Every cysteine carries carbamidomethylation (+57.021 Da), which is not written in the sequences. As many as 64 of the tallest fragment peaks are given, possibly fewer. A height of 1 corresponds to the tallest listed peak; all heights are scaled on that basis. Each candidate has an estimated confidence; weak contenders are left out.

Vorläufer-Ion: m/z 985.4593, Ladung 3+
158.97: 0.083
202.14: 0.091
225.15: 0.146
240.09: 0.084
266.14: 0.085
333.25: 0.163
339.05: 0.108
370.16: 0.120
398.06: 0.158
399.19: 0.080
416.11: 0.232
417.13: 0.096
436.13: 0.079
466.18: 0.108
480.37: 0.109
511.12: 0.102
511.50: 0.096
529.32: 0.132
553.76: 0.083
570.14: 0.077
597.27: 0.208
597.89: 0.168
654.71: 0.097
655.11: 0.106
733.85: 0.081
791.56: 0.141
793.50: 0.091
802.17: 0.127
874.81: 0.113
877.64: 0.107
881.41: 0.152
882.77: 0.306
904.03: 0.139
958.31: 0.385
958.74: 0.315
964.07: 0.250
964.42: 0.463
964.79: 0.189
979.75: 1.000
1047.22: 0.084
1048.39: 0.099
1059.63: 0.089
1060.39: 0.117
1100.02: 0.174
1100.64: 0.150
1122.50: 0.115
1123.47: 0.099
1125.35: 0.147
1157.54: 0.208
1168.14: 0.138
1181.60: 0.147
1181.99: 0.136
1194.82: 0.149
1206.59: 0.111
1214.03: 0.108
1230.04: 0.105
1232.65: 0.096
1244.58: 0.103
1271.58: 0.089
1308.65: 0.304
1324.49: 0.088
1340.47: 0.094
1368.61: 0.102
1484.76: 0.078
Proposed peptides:
1. EDGNILGHKLEYNYN(deam)SHNVYIM(ox)ADK, fairly confident
2. EDGNILGHKLEYN(deam)YNSHNVYIM(ox)ADK, doubtful
3. EDGNILGHKLEYNYNSHN(deam)VYIM(ox)ADK, doubtful
Formula: C129H192N34O44S | Calculated mass: 2953.3552 Da | Mass error: +0.3 ppm | Cleavages seen: 12 of 24 | Protein: Green fluorescent protein (GFP, P42212) | Measured neutral mass: 2953.356 Da | Order not fixed by the main ion series: E1-N4, L6-K9, L10-E11, N13-Y14, H17-V19, A23-K25
Annotation, taking the likeliest candidate:
158.97: 0.083 = ?
202.14: 0.091 = ?
225.15: 0.146 = ?
240.09: 0.084 = ?
266.14: 0.085 = ?
333.25: 0.163 = y3+
339.05: 0.108 = ?
370.16: 0.120 = ?
398.06: 0.158 = b4-H2O+
399.19: 0.080 = ?
416.11: 0.232 = b4+
417.13: 0.096 = ?
436.13: 0.079 = ?
466.18: 0.108 = ?
480.37: 0.109 = y4+
511.12: 0.102 = ?
511.50: 0.096 = ?
529.32: 0.132 = b5+
553.76: 0.083 = y9++
570.14: 0.077 = ?
597.27: 0.208 = y10++
597.89: 0.168 = ?
654.71: 0.097 = ?
655.11: 0.106 = y11++
733.85: 0.081 = ?
791.56: 0.141 = ?
793.50: 0.091 = y13++
802.17: 0.127 = ?
874.81: 0.113 = y14++ or b22+++
877.64: 0.107 = ?
881.41: 0.152 = b15++
882.77: 0.306 = ?
904.03: 0.139 = ?
958.31: 0.385 = ?
958.74: 0.315 = ?
964.07: 0.250 = ?
964.42: 0.463 = b9+
964.79: 0.189 = ?
979.75: 1.000 = prec-H2O+++
1047.22: 0.084 = ?
1048.39: 0.099 = ?
1059.63: 0.089 = b10-H2O+
1060.39: 0.117 = ?
1100.02: 0.174 = b19++
1100.64: 0.150 = ?
1122.50: 0.115 = ?
1123.47: 0.099 = ?
1125.35: 0.147 = ?
1157.54: 0.208 = ?
1168.14: 0.138 = ?
1181.60: 0.147 = b20++
1181.99: 0.136 = ?
1194.82: 0.149 = ?
1206.59: 0.111 = b11+
1214.03: 0.108 = y20++
1230.04: 0.105 = ?
1232.65: 0.096 = ?
1244.58: 0.103 = ?
1271.58: 0.089 = ?
1308.65: 0.304 = y11+
1324.49: 0.088 = ?
1340.47: 0.094 = ?
1368.61: 0.102 = ?
1484.76: 0.078 = ?

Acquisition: Species of origin: Arabidopsis thaliana. Proteolytic enzyme: trypsin. MS instrument: Orbitrap Fusion. MS2 resolution: low (0.5 m/z tolerance).